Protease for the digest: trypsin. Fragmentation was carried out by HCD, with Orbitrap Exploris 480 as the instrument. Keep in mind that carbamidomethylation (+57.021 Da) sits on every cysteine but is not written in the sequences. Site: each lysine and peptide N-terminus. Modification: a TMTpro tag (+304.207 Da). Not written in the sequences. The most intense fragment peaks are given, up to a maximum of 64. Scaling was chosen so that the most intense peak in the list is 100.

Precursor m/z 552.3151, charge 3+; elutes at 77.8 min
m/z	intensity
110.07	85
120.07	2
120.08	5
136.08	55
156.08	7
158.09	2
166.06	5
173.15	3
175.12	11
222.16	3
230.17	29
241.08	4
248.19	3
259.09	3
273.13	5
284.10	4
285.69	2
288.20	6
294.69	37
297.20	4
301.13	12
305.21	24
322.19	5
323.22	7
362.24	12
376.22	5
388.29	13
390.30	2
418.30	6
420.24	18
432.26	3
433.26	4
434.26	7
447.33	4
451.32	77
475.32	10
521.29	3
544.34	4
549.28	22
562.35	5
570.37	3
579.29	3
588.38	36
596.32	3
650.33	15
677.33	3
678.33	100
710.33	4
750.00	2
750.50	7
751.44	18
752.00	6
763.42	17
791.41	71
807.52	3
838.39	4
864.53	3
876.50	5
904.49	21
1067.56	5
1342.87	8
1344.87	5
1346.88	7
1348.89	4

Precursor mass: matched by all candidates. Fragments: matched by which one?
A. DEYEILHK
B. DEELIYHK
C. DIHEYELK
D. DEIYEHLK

Select B (DEELIYHK). How many b and y ions does each candidate match? 6 for A, 12 for B, 2 for C and 3 for D.

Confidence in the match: confident
Assignments: 110.07 [H immonium] | 136.08 [Y immonium] | 241.08 [internal EE-H2O] | 259.09 [internal EE] | 273.13 [internal YH-CO] | 294.69 [y2++] | 301.13 [internal YH] | 305.21 [tag ion] | 376.22 [y3++] | 420.24 [b1] | 451.32 [y1] | 521.29 [a2] | 549.28 [b2] | 570.37 [y2-H2O] | 588.38 [y2] | 650.33 [a3] | 678.33 [b3] | 751.44 [y3] | 763.42 [a4] | 791.41 [b4] | 864.53 [y4] | 876.50 [a5] | 904.49 [b5] | 1067.56 [b6]
Further peaks fit a co-eluting peptide: GISQEQMQEFR, 3+, precursor 552.95. Ions: 175.12 [y1] | 322.19 [y2] | 475.32 [b2] | 562.35 [b3] | 579.29 [y4] | 710.33 [y5] | 838.39 [y6]